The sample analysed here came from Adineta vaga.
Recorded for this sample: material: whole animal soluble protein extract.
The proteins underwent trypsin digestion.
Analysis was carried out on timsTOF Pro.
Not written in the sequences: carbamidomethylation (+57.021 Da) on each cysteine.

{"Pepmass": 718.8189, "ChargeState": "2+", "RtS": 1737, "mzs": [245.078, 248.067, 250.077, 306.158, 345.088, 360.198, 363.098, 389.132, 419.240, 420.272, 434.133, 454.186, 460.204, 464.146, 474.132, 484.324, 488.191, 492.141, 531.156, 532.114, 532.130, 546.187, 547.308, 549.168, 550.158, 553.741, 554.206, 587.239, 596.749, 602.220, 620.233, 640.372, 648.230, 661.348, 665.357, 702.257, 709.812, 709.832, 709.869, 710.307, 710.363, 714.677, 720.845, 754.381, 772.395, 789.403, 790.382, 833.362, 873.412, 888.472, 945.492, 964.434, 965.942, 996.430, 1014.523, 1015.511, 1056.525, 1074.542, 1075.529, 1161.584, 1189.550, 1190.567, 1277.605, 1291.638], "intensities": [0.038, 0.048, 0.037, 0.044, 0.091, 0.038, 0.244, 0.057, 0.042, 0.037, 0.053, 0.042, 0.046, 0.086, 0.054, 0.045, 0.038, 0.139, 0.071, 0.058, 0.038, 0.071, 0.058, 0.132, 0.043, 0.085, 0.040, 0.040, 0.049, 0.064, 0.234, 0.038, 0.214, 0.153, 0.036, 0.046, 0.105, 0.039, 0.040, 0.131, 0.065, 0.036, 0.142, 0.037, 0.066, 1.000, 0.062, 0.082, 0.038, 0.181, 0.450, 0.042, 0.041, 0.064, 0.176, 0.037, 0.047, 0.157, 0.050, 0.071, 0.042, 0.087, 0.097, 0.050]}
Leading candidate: CSDEGVAGNGALMR - medium
Observed mass: 1435.623 Da
Ion assignments:
306.158,y2+
419.240,y3+
547.308,y5+
661.348,y6+
789.403,y8+
888.472,y9+
945.492,y10+
1074.542,y11+
1189.550,y12+
248.067,b2+
363.098,b3+
492.141,b4+
549.168,b5+
648.230,b6+
1056.525,y11-H2O+
345.088,b3-H2O+
474.132,b4-H2O+
531.156,b5-H2O+
464.146,a4+
620.233,a6+
709.812,parent-H2O++
710.307,parent-NH3++
245.078,int. DE
389.132,int. SDEG